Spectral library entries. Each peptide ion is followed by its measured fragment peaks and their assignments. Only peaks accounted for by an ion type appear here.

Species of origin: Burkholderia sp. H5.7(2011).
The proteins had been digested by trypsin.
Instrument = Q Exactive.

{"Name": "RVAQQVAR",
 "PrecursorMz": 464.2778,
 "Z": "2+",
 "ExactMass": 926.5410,
 "masses": [72.08, 84.05, 101.07, 112.09, 157.11, 158.09, 175.12, 228.14, 229.13, 239.15, 256.18, 292.17, 327.21, 438.24, 455.27, 473.29, 583.34, 654.40, 672.38, 682.40, 725.44, 753.43, 771.45],
 "heights": [3909, 862, 1024, 2392, 2109, 2401, 10000, 402, 2297, 358, 334, 334, 364, 315, 1012, 708, 1571, 306, 1389, 1083, 366, 379, 1025],
 "ann": ["immonium V", "immonium Q-NH3", "immonium Q", "immonium R-NH3", "y1-H2O", "y1-NH3", "y1", "b4++", "y2-NH3", "b2-NH3", "b2", "b5++", "b3", "b4-NH3", "b4", "y4", "b5", "a6", "y6", "b6", "a7", "b7", "y7"]}
How sure: 0.99